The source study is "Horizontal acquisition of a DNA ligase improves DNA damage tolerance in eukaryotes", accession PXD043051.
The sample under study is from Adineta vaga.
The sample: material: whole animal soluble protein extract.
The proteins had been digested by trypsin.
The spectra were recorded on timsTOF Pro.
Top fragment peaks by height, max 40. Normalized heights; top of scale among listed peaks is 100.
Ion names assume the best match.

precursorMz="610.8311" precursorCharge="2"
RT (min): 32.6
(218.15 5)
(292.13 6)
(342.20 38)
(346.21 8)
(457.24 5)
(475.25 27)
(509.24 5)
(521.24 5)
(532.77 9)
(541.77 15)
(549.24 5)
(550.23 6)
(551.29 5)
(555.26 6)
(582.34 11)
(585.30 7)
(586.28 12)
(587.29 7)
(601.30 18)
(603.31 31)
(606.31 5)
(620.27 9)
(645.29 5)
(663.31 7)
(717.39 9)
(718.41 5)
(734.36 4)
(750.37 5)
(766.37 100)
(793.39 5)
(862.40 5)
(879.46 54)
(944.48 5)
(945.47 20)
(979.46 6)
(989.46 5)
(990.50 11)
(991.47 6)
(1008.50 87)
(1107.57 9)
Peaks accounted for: y2 (218.15) | y3 (346.21) | y4 (475.25) | y5 (603.31) | y6 (766.37) | y7 (879.46) | y8 (1008.50) | y9 (1107.57) | b3 (342.20) | y4-H2O (457.24) | y5-H2O (585.30) | y5-NH3 (586.28) | y8-H2O (990.50) | y8-NH3 (991.47) | int. YQ (292.13)
Best match: LVEIYQEQAK
ID confidence: 99%
Mods: none
Chemical formula: C55H89N13O18
Theoretical neutral mass: 1219.6449 Da
Share of listed intensity explained: 69%
Bond coverage: 8 of 9
Neutral mass: 1219.648 Da
Residues the ladder does not order: A9-K10